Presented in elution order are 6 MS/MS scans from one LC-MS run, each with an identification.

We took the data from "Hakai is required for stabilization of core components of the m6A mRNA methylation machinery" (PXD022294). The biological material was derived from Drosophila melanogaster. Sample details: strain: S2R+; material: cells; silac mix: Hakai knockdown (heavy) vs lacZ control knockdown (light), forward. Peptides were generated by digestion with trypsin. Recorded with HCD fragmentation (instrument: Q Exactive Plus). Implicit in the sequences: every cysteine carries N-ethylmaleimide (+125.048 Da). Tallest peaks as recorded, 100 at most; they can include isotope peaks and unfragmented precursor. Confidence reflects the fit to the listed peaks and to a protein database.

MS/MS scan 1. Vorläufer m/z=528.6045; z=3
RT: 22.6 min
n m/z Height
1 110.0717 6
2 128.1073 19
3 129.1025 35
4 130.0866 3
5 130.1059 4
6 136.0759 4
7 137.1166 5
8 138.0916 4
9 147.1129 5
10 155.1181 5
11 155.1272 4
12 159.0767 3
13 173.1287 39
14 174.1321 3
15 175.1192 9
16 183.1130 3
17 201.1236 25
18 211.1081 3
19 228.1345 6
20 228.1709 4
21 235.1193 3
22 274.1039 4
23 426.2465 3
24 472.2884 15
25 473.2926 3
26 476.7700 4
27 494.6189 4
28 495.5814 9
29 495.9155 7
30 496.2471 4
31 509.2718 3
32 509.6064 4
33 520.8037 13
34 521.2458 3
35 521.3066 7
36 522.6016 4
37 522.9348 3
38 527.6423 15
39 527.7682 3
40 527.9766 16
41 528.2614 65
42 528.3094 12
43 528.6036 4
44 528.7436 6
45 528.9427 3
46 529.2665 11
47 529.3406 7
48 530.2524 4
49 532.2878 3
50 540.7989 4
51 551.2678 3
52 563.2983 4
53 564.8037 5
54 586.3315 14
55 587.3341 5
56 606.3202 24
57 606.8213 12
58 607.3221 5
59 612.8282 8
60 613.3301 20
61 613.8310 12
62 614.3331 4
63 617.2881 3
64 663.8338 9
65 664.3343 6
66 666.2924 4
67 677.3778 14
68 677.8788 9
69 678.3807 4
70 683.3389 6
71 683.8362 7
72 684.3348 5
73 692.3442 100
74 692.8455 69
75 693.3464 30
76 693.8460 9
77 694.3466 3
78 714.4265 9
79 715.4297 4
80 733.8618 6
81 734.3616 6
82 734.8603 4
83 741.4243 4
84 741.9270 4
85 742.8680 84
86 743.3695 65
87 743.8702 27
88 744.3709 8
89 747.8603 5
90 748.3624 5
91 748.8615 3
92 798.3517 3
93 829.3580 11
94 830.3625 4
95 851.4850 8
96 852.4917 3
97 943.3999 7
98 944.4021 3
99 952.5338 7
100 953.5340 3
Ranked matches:
1. VTGDMQTHKNPSLR (0.99)
Modifications: none; Matched intensity: 63%
Fragment assignments: {"110.0717": "H immonium", "159.0767": "internal-TG", "173.1287": "a2", "174.1321": "a2 13C", "175.1192": "y1", "183.1130": "b2-H2O", "201.1236": "b2", "228.1345": "y4-NH3^2", "274.1039": "internal-TGD", "426.2465": "y7^2", "472.2884": "y4", "473.2926": "y4 13C", "476.7700": "y8^2", "495.5814": "y13^3", "495.9155": "y13^3 13C", "496.2471": "y13^3 13C2", "522.6016": "precursor-H2O^3", "522.9348": "precursor-H2O^3 13C", "528.6036": "precursor^3", "528.9427": "precursor^3 13C", "532.2878": "y9-NH3^2", "540.7989": "y9^2", "586.3315": "y5", "587.3341": "y5 13C", "606.3202": "y10^2", "606.8213": "y10^2 13C", "607.3221": "y10^2 13C2", "663.8338": "y11^2", "664.3343": "y11^2 13C", "683.3389": "y12-H2O^2", "683.8362": "y12-NH3^2", "684.3348": "y12-NH3^2 13C", "692.3442": "y12^2", "692.8455": "y12^2 13C", "693.3464": "y12^2 13C2", "693.8460": "y12^2 13C3", "714.4265": "y6", "715.4297": "y6 13C", "733.8618": "y13-H2O^2", "734.3616": "y13-NH3^2", "734.8603": "y13-NH3^2 13C", "742.8680": "y13^2", "743.3695": "y13^2 13C", "743.8702": "y13^2 13C2", "744.3709": "y13^2 13C3", "851.4850": "y7", "852.4917": "y7 13C", "952.5338": "y8", "953.5340": "y8 13C"}

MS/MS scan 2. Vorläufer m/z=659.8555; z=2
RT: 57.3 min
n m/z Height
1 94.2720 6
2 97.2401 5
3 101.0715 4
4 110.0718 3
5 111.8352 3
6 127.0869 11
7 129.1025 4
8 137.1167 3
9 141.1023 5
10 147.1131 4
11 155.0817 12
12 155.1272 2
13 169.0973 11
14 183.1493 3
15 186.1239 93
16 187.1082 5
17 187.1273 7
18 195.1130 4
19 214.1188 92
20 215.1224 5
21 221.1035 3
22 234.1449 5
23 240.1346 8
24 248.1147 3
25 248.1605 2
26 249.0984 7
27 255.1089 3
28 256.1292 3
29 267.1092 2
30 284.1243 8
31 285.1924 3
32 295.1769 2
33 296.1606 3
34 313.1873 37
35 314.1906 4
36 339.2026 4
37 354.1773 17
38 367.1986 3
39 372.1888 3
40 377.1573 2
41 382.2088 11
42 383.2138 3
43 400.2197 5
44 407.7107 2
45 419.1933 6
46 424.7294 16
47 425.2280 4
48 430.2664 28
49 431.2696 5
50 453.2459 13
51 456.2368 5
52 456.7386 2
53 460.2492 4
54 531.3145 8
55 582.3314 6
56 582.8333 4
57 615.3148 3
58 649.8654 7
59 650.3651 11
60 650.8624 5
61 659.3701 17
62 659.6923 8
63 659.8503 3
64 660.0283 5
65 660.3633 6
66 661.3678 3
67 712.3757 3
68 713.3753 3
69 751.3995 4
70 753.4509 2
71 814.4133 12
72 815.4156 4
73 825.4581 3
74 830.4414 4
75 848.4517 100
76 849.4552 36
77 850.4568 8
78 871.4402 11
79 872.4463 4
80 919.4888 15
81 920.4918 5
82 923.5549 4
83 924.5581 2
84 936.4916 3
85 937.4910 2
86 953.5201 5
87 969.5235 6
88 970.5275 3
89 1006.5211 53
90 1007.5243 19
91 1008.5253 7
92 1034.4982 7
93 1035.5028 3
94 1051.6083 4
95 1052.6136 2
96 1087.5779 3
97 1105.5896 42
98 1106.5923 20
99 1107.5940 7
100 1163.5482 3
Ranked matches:
1. NVVSAPGYTPVSK (0.99)
Modifications: none; Matched intensity: 74%
Fragment assignments: {"127.0869": "internal-PG-CO", "129.1025": "y1-H2O", "141.1023": "internal-AP-CO", "147.1131": "y1", "155.0817": "internal-PG", "169.0973": "internal-AP", "186.1239": "a2", "187.1082": "internal-VS", "187.1273": "a2 13C", "214.1188": "b2", "215.1224": "b2 13C", "234.1449": "y2", "256.1292": "internal-SAP", "285.1924": "a3", "295.1769": "b3-H2O", "296.1606": "b3-NH3", "313.1873": "b3", "314.1906": "b3 13C", "367.1986": "y7-H2O^2", "382.2088": "b4-H2O", "383.2138": "b4-H2O 13C", "400.2197": "b4", "419.1933": "internal-PGYT", "424.7294": "y8^2", "425.2280": "y8^2 13C", "430.2664": "y4", "431.2696": "y4 13C", "453.2459": "b5-H2O", "460.2492": "y9^2", "531.3145": "y5", "615.3148": "internal-PGYTPV", "659.8503": "precursor^2", "751.3995": "y7", "830.4414": "y8-H2O", "848.4517": "y8", "849.4552": "y8 13C", "850.4568": "y8 13C2", "919.4888": "y9", "920.4918": "y9 13C", "1006.5211": "y10", "1007.5243": "y10 13C", "1008.5253": "y10 13C2", "1087.5779": "y11-H2O", "1105.5896": "y11", "1106.5923": "y11 13C", "1107.5940": "y11 13C2"}
Likely interfering peptide: KPM(+15.99)VVQDPIQLNHNVTK, charge 3, m/z 659.69; its peaks: y2 248.1605, y6 712.3757, b7 814.4133, y7 825.4581, y8 953.5201

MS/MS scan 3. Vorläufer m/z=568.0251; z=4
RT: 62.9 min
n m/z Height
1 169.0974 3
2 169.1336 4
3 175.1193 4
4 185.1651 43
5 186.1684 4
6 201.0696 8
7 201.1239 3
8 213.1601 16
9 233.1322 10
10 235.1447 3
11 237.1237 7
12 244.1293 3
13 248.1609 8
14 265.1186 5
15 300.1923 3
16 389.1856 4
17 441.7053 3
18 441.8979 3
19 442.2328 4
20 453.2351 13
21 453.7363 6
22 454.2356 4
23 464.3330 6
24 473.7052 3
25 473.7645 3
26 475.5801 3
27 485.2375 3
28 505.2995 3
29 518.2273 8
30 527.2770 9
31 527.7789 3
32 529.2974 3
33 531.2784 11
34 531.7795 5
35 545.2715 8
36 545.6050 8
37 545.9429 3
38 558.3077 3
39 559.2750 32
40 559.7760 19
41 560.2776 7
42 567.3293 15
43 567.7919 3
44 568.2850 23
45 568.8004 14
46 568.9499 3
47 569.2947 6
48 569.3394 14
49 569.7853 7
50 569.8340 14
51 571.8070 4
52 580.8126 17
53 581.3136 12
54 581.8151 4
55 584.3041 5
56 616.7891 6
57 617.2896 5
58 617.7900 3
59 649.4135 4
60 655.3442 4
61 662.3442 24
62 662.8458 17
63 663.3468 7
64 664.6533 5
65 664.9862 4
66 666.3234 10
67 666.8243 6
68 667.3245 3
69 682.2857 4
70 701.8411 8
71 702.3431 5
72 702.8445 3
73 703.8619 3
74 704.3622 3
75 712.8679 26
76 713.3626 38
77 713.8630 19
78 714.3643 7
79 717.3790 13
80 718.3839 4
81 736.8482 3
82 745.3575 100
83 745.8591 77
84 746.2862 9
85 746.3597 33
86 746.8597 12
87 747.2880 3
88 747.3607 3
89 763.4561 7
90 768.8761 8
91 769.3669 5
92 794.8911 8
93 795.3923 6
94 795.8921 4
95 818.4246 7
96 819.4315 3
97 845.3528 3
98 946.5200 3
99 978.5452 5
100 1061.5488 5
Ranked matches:
1. M(+15.99)IQECVTYVDKTPDKETK (0.99)
Modifications: oxidation on M1; Matched intensity: 24%
Fragment assignments: {"233.1322": "a2", "248.1609": "y2", "389.1856": "b3", "441.8979": "y11^3", "442.2328": "internal-DKTP", "473.7645": "y8^2", "475.5801": "y12^3", "505.2995": "y4", "518.2273": "b4", "531.2784": "y9^2", "531.7795": "y9^2 13C", "571.8070": "y10-H2O^2", "580.8126": "y10^2", "581.3136": "y10^2 13C", "581.8151": "y10^2 13C2", "662.3442": "y11^2", "662.8458": "y11^2 13C", "663.3468": "y11^2 13C2", "682.2857": "b5-CH4SO", "703.8619": "y12-H2O^2", "704.3622": "y12-H2O^2 13C", "712.8679": "y12^2", "717.3790": "y6", "718.3839": "y6 13C", "746.2862": "b5", "747.2880": "b5 13C", "818.4246": "y7", "819.4315": "y7 13C", "845.3528": "b6", "946.5200": "y8", "1061.5488": "y9"}

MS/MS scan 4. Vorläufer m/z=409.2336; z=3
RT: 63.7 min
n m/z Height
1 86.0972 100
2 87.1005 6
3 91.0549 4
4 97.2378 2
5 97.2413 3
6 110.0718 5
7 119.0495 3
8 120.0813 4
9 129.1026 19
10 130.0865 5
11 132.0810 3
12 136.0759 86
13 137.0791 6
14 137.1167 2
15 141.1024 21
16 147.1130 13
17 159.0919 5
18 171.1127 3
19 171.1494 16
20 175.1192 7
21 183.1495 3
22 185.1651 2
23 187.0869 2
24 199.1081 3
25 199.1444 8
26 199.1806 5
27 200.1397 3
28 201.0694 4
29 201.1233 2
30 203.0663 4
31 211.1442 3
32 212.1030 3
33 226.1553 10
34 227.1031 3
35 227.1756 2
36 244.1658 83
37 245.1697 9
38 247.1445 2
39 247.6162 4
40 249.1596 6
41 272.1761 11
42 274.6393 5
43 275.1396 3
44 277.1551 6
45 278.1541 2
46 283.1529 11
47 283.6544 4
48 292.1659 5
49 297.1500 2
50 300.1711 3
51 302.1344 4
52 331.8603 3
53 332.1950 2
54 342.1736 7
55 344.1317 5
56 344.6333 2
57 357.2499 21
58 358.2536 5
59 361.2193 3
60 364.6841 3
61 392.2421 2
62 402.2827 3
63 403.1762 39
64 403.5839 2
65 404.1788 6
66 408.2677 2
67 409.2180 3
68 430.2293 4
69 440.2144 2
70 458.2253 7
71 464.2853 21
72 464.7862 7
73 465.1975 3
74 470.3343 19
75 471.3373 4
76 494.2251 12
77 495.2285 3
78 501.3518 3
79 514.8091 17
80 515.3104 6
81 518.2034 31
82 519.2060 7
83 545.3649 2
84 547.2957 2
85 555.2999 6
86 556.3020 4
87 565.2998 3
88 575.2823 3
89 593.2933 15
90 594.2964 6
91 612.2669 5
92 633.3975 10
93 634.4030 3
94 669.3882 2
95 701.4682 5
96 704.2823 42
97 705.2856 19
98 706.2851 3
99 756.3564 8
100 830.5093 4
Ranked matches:
1. YKSDVYLLPK (0.99)
Modifications: none; Matched intensity: 54%
Fragment assignments: {"86.0972": "L/I immonium", "87.1005": "L/I immonium 13C", "129.1026": "y1-H2O", "130.0865": "y1-NH3", "136.0759": "Y immonium", "137.0791": "Y immonium 13C", "147.1130": "y1", "183.1495": "internal-LP-CO", "199.1806": "internal-LL-CO", "203.0663": "internal-SD", "211.1442": "internal-LP", "226.1553": "y2-H2O", "227.1756": "internal-LL", "244.1658": "y2", "245.1697": "y2 13C", "247.6162": "b4^2", "249.1596": "internal-YL-CO", "277.1551": "internal-YL", "292.1659": "b2", "297.1500": "b5^2", "302.1344": "internal-SDV", "357.2499": "y3", "358.2536": "y3 13C", "430.2293": "internal-KSDV", "465.1975": "internal-SDVY", "470.3343": "y4", "471.3373": "y4 13C", "494.2251": "b4", "495.2285": "b4 13C", "565.2998": "a5", "575.2823": "b5-H2O", "593.2933": "b5", "594.2964": "b5 13C", "633.3975": "y5", "634.4030": "y5 13C", "756.3564": "b6"}
Likely interfering peptide: VVTPESLVVKR, charge 3, m/z 409.59; its peaks: y1 175.1192, b2 199.1444, y3 402.2827, y4 501.3518, y6 701.4682, y7 830.5093

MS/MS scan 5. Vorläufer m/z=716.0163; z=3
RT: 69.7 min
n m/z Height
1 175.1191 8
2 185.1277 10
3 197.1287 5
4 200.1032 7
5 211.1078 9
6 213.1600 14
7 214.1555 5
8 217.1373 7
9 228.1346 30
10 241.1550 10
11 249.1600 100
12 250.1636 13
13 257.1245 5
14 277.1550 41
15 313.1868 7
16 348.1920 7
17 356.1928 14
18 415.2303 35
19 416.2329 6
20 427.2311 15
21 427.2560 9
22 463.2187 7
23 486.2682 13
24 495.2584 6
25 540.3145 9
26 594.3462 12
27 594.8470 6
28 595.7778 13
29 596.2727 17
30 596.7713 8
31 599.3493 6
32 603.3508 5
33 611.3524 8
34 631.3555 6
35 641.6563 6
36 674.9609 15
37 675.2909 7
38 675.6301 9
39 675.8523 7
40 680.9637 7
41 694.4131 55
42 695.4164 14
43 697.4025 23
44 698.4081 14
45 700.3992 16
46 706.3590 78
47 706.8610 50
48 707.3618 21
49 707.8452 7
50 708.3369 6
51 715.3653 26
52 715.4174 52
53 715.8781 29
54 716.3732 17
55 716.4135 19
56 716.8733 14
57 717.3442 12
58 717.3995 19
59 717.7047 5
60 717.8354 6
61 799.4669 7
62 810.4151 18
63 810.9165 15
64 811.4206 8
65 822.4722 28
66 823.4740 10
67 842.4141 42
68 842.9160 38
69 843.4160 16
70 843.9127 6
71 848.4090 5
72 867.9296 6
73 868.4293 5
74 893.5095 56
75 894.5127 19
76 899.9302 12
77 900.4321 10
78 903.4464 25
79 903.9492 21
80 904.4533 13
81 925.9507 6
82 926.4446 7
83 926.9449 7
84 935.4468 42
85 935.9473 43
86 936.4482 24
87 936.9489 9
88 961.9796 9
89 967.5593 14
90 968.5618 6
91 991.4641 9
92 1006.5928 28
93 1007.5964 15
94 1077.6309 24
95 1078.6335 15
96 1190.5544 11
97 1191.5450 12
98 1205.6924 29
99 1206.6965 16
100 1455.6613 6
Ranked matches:
1. YIADPTM(+15.99)HSM(+15.99)PAVTLAPNGK (0.99)
Modifications: oxidation on M7 and oxidation on M10; Matched intensity: 37%
Fragment assignments: {"249.1600": "a2", "250.1636": "a2 13C", "277.1550": "b2", "348.1920": "b3", "415.2303": "y4", "416.2329": "y4 13C", "463.2187": "b4", "486.2682": "y5", "599.3493": "y6", "700.3992": "y7", "799.4669": "y8", "810.4151": "y16-CH4SO^2", "810.9165": "y16-CH4SO^2 13C", "811.4206": "y16-CH4SO^2 13C2", "842.4141": "y16^2", "842.9160": "y16^2 13C", "843.4160": "y16^2 13C2", "843.9127": "y16^2 13C3", "867.9296": "y17-CH4SO^2", "868.4293": "y17-CH4SO^2 13C", "899.9302": "y17^2", "900.4321": "y17^2 13C", "903.4464": "y18-CH4SO^2", "903.9492": "y18-CH4SO^2 13C", "904.4533": "y18-CH4SO^2 13C2", "935.4468": "y18^2", "935.9473": "y18^2 13C", "936.4482": "y18^2 13C2", "936.9489": "y18^2 13C3", "967.5593": "y10", "968.5618": "y10 13C", "991.4641": "b19-H2O^2"}

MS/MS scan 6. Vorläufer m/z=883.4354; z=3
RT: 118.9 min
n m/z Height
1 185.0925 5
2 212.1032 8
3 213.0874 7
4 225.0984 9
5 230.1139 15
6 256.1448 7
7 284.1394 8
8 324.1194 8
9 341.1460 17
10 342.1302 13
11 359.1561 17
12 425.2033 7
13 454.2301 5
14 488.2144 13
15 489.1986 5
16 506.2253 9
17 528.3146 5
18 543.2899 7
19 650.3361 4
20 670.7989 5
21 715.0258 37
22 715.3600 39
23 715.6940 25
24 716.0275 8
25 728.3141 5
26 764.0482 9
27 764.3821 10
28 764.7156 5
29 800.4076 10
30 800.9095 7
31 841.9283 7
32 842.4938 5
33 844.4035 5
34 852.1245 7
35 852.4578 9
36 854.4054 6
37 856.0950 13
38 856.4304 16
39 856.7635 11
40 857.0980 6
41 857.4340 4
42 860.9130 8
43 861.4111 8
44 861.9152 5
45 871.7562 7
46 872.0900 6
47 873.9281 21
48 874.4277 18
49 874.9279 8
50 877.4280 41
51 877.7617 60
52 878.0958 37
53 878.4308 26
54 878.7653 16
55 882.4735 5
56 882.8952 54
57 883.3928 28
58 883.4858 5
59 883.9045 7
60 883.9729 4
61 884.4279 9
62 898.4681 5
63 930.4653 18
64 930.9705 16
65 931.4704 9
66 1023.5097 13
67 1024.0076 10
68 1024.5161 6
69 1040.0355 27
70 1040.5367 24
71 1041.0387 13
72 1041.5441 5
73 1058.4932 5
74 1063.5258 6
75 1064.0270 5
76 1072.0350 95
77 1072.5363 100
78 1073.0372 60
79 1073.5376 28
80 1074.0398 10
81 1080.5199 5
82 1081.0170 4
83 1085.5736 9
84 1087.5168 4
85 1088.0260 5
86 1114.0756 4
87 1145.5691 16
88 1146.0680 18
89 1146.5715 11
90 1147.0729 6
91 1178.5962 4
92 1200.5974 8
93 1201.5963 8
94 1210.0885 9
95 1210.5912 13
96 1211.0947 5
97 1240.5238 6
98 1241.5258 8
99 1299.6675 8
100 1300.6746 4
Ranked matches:
1. QTEFPWLM(+15.99)SNVVDNETGRPLGGGK (0.99)
Modifications: oxidation on M8; Matched intensity: 68%
Fragment assignments: {"212.1032": "b2-H2O", "213.0874": "b2-NH3", "230.1139": "b2", "256.1448": "y6-NH3^2", "284.1394": "internal-PW", "341.1460": "b3-H2O", "342.1302": "b3-NH3", "359.1561": "b3", "488.2144": "b4-H2O", "489.1986": "b4-NH3", "506.2253": "b4", "528.3146": "y6", "543.2899": "y11^2", "650.3361": "y13^2", "764.0482": "y21^3", "764.3821": "y21^3 13C", "764.7156": "y21^3 13C2", "800.4076": "y16^2", "800.9095": "y16^2 13C", "841.9283": "y17-CH4SO^2", "873.9281": "y17^2", "874.4277": "y17^2 13C", "874.9279": "y17^2 13C2", "877.4280": "precursor-H2O^3", "877.7617": "precursor-H2O^3 13C", "878.0958": "precursor-H2O^3 13C2", "878.4308": "precursor-H2O^3 13C3", "898.4681": "y18-CH4SO^2", "930.4653": "y18^2", "930.9705": "y18^2 13C", "931.4704": "y18^2 13C2", "1023.5097": "y19^2", "1024.0076": "y19^2 13C", "1024.5161": "y19^2 13C2", "1040.0355": "y20-CH4SO^2", "1040.5367": "y20-CH4SO^2 13C", "1041.0387": "y20-CH4SO^2 13C2", "1041.5441": "y20-CH4SO^2 13C3", "1063.5258": "y20-NH3^2", "1064.0270": "y20-NH3^2 13C", "1072.0350": "y20^2", "1072.5363": "y20^2 13C", "1073.0372": "y20^2 13C2", "1073.5376": "y20^2 13C3", "1085.5736": "y11", "1145.5691": "y21^2", "1146.0680": "y21^2 13C", "1146.5715": "y21^2 13C2", "1147.0729": "y21^2 13C3", "1200.5974": "y12", "1201.5963": "y12 13C", "1210.0885": "y22^2", "1210.5912": "y22^2 13C", "1211.0947": "y22^2 13C2", "1299.6675": "y13", "1300.6746": "y13 13C"}